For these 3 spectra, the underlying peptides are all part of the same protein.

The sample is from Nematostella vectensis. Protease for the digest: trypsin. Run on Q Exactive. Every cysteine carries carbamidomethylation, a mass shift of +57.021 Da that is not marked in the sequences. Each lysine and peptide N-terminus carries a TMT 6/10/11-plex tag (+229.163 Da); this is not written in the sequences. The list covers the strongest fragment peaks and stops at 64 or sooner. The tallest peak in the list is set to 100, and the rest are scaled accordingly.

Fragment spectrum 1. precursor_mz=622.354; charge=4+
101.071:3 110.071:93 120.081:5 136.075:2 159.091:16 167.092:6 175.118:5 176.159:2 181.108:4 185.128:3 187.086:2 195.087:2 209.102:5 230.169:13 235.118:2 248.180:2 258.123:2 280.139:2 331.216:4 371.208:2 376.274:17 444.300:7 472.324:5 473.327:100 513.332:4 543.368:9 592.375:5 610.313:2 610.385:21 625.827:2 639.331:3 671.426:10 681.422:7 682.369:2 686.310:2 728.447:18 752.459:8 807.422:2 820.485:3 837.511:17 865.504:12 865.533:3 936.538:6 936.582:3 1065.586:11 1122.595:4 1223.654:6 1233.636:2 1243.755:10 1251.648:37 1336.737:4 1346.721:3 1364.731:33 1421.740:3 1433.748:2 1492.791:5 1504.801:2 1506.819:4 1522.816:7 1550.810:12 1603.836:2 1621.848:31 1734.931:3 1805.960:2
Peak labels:
| m/z | ion |
|---|---|
| 376.27 | y(1) +K |
| 473.33 | y(2) +P |
| 610.39 | y(3) +H |
| 681.42 | y(4) +A |
| 752.46 | y(5) +A |
| 936.58 | y(7) +AL |
| 331.22 | b(1) +T |
| 444.30 | b(2) +I |
| 543.37 | b(3) +V |
| 671.43 | b(4) +Q |
| 728.45 | b(5) +G |
| 865.50 | b(6) +H |
| 936.54 | b(7) +A |
| 1065.59 | b(8) +E |
| 1251.65 | b(10) +GE |
| 1364.73 | b(11) +L |
| 1550.81 | b(12) +W |
| 1621.85 | b(13) +A |
| 1734.93 | b(14) +L |
| 1805.96 | b(15) +A |
| 592.38 | y(3)-H2O |
| 1233.64 | b(10)-H2O |
| 1346.72 | b(11)-H2O |
| 1603.84 | b(13)-H2O |
| 837.51 | a(6) |
| 1223.65 | a(10) |
| 1336.74 | a(11) |
| 1522.82 | a(12) |
| 167.09 | internal GH-CO |
| 181.11 | internal HA-CO |
| 185.13 | internal AL |
| 195.09 | internal GH |
| 209.10 | internal HA |
| 235.12 | internal HP |
| 258.12 | internal WA |
| 280.14 | internal AAH |
| 371.21 | internal LWA |
| 101.07 | Q immonium |
| 110.07 | H immonium |
| 159.09 | W immonium |
| 230.17 | intact tag |
Suggested sequence: TIVQGHAEGELWALAAHPK
Confidence: 0.99
Not ruled out: none

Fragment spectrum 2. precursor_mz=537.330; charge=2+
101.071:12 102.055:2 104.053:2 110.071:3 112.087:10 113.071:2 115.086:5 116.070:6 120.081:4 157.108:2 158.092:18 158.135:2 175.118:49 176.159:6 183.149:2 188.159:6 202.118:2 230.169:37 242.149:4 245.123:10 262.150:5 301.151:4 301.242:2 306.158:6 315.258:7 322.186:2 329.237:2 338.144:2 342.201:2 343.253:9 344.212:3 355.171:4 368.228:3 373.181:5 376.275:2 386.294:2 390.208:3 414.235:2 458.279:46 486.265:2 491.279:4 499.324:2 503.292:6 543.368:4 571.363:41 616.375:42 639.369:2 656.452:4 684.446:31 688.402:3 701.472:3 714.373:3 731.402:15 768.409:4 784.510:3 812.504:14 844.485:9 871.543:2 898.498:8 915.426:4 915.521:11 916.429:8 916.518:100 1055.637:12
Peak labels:
| m/z | ion |
|---|---|
| 175.12 | y(1) +R |
| 390.21 | y(3) +NT |
| 503.29 | y(4) +I |
| 616.38 | y(5) +L |
| 731.40 | y(6) +D |
| 343.25 | b(1) +L |
| 458.28 | b(2) +D |
| 571.36 | b(3) +L |
| 684.45 | b(4) +I |
| 157.11 | y(1)-H2O |
| 158.09 | y(1)-NH3 |
| 373.18 | y(3)-NH3 |
| 486.27 | y(4)-NH3 |
| 714.37 | y(6)-NH3 |
| 315.26 | a(1) |
| 543.37 | a(3) |
| 656.45 | a(4) |
| 342.20 | internal DLI |
| 112.09 | R-NH3 immonium |
| 230.17 | intact tag |
Suggested sequence: LDLINTR
Confidence: 0.95
Not ruled out: none

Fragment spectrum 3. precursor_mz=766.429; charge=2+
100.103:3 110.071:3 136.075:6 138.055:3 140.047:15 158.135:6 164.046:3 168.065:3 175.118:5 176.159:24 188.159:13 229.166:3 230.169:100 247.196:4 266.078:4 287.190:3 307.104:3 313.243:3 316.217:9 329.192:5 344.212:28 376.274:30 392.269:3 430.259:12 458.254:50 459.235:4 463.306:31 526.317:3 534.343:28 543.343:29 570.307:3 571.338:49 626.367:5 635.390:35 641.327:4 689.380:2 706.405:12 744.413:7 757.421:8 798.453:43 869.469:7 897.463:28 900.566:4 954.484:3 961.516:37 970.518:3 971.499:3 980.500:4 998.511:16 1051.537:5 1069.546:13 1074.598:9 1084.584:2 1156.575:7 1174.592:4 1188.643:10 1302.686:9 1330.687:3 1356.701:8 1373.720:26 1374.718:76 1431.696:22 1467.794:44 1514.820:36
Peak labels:
| m/z | ion |
|---|---|
| 376.27 | y(1) +K |
| 463.31 | y(2) +S |
| 534.34 | y(3) +A |
| 635.39 | y(4) +T |
| 798.45 | y(5) +Y |
| 961.52 | y(6) +Y |
| 1074.60 | y(7) +L |
| 1188.64 | y(8) +N |
| 344.21 | b(1) +N |
| 458.25 | b(2) +N |
| 571.34 | b(3) +L |
| 897.46 | b(5) +YY |
| 998.51 | b(6) +T |
| 1069.55 | b(7) +A |
| 1156.58 | b(8) +S |
| 980.50 | b(6)-H2O |
| 1051.54 | b(7)-H2O |
| 316.22 | a(1) |
| 430.26 | a(2) |
| 543.34 | a(3) |
| 869.47 | a(5) |
| 970.52 | a(6) |
| 757.42 | parent-H2O²⁺ |
| 136.08 | Y immonium |
| 230.17 | intact tag |
Suggested sequence: NNLYYTASK
Confidence: 0.99
Not ruled out: none

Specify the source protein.
Echinoderm microtubule-associated protein-like 6 (NEMVEDRAFT_v1g83511, A7RIZ6).

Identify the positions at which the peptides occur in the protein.
NNLYYTASK (26-34), LDLINTR (272-278), TIVQGHAEGELWALAAHPK (318-336).

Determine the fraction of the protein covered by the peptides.
Covered: 35 of 657 residues = 5%.